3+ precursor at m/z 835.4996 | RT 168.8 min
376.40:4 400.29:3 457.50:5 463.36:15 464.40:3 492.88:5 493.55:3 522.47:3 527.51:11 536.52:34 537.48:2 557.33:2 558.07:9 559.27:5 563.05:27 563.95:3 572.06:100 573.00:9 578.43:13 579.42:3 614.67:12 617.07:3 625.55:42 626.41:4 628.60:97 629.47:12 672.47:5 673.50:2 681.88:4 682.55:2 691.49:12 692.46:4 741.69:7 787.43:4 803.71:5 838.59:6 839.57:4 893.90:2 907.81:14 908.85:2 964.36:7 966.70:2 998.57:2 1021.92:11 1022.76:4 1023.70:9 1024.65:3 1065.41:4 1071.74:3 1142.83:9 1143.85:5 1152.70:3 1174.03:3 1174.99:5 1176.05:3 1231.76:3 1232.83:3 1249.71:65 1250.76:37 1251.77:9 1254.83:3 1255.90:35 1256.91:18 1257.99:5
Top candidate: [TMT6plex]-K[TMT6plex]VLNASAIPEGQFIDSK[TMT6plex]
Reliability: confident, 99%
PTMs: a TMT 6/10/11-plex tag on the N-terminus, a TMT 6/10/11-plex tag on K1 and a TMT 6/10/11-plex tag on K17
Matched intensity: 82%
Order taken from the database: K1-A5, G11-Q12
Peak annotations: 572.06: b7++, 628.60: b8++, 1249.71: y9+, 625.55: y9++, 1250.76: y9+ iso1, 1255.90: b8+, 536.52: b6++, 563.05: b7-H2O++, 1256.91: b8+ iso1, 463.36: y2+, 907.81: b13++, 578.43: y3+, 691.49: y4+, 1021.92: b15++, 527.51: b6-H2O++, 1023.70: y7+, 1142.83: b7+, 964.36: b14++, 741.69: b10++, 838.59: y5+, 1143.85: b7+ iso1, 492.88: b5++, 1065.41: b16++, 376.40: y1+, 681.88: y10++, 692.46: y4+ iso1, 839.57: y5+ iso1, 464.40: y2+ iso1, 1024.65: y7+ iso1, 579.42: y3+ iso1, 1152.70: y8+, 1071.74: b6+, 1231.76: y9-H2O+

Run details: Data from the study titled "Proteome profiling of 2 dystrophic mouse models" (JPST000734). Material from Mus musculus was analysed. The sample: strain: C57BL/6 background; material: tibialis anterior muscle; health: mixed: healthy and Duchenne muscular dystrophy models; time: 80 weeks of age; multiplexed genotypes: wild type, mdx, mdx52 (3 mice each). Proteins were subjected to digestion with trypsin. Fragment spectra were generated by CID and measured on Q Exactive. Fragment m/z values are accurate only to about 0.5.